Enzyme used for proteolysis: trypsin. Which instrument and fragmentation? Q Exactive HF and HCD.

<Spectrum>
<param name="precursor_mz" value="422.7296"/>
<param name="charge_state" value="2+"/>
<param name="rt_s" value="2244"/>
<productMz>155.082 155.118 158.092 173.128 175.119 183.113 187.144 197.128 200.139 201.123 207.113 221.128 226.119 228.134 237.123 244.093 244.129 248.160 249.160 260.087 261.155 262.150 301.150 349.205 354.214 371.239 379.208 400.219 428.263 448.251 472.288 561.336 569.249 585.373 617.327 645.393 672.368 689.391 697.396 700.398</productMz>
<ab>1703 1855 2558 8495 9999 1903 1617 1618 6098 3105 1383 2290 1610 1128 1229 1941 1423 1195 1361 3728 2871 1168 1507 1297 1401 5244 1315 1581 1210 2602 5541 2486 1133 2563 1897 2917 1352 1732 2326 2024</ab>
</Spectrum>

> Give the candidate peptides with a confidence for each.
SGDLTPVR
Match confidence: near certain, 99%

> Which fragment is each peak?
158.092 → y1-NH3
175.119 → y1
228.134 → y4-NH3^2+
260.087 → b3
354.214 → y3-NH3
371.239 → y3
472.288 → y4
585.373 → y5
700.398 → y6

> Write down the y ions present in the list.
y1, y3, y4, y5 and y6.

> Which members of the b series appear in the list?
b3.